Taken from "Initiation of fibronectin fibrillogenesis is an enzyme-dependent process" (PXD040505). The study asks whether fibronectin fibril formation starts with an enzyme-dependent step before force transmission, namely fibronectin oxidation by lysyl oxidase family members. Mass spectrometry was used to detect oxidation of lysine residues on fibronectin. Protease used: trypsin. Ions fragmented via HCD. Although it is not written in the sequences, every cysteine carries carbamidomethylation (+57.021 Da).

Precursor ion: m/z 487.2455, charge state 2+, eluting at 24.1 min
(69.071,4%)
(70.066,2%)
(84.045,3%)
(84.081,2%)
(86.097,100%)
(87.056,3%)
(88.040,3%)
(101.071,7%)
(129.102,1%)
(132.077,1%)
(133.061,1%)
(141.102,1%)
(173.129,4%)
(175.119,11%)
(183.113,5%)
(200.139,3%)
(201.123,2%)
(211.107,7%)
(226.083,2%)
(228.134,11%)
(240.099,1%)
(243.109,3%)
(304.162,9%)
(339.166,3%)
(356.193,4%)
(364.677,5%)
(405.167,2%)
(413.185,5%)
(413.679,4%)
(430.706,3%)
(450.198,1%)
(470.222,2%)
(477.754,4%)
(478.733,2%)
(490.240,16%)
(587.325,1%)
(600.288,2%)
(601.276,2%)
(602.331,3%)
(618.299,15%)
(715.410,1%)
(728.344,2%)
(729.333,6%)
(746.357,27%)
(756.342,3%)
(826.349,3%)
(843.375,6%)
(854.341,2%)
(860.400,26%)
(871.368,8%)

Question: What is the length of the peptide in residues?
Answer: The peptide has 7 residues.

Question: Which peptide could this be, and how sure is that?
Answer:
1) INQQWER (confidence 99%)

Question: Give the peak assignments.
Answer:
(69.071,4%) ?
(70.066,2%) ?
(84.045,3%) imm(E-H2O)
(84.081,2%) ?
(86.097,100%) imm(L/I)
(87.056,3%) imm(N)
(88.040,3%) ?
(101.071,7%) imm(Q)
(129.102,1%) ?
(132.077,1%) ?
(133.061,1%) ?
(141.102,1%) ?
(173.129,4%) ?
(175.119,11%) y1
(183.113,5%) ?
(200.139,3%) a2
(201.123,2%) ?
(211.107,7%) b2-NH3
(226.083,2%) ?
(228.134,11%) b2
(240.099,1%) ?
(243.109,3%) internal NQ
(304.162,9%) y2
(339.166,3%) b3-NH3
(356.193,4%) b3
(364.677,5%) y5-H2O++
(405.167,2%) ?
(413.185,5%) ?
(413.679,4%) ?
(430.706,3%) y6++
(450.198,1%) ?
(470.222,2%) ?
(477.754,4%) ?
(478.733,2%) p-NH3++
(490.240,16%) y3
(587.325,1%) ?
(600.288,2%) y4-H2O
(601.276,2%) y4-NH3
(602.331,3%) ?
(618.299,15%) y4
(715.410,1%) ?
(728.344,2%) y5-H2O
(729.333,6%) y5-NH3
(746.357,27%) y5
(756.342,3%) ?
(826.349,3%) ?
(843.375,6%) y6-NH3
(854.341,2%) ?
(860.400,26%) y6
(871.368,8%) ?

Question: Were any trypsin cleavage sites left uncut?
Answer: Count: 0.

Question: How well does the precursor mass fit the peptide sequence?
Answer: Computed m/z 487.2461, giving -1.3 ppm error.